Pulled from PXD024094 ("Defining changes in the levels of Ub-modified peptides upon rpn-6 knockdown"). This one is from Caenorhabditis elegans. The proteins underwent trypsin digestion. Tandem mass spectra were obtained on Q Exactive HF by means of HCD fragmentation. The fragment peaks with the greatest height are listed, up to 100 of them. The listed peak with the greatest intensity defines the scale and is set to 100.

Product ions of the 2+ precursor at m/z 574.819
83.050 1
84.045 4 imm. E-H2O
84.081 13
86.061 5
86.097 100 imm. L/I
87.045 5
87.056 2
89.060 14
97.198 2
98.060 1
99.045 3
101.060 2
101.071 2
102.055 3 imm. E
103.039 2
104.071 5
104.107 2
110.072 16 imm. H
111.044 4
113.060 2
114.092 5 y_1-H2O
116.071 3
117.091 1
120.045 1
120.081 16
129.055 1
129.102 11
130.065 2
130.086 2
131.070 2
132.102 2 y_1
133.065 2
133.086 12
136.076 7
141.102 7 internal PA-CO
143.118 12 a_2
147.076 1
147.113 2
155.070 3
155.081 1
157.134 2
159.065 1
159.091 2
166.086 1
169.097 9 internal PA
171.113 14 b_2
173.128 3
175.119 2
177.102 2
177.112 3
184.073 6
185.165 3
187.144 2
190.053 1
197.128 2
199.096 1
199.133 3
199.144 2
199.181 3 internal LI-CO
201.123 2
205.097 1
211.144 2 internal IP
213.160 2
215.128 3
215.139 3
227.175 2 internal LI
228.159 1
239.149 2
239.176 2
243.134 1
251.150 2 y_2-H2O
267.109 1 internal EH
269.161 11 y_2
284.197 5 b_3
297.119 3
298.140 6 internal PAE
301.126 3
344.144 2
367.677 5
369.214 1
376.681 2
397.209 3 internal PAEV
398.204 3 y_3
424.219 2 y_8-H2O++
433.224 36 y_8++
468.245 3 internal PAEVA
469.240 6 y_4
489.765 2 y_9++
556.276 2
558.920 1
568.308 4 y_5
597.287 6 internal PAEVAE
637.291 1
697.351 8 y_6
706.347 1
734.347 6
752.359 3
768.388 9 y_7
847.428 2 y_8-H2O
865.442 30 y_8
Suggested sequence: GLIPAEVAEHL
Confidence in the match: confident, 99%
PTMs: none
Monoisotopic mass: 1147.6237 Da
Stretches of unproven order: G1-L2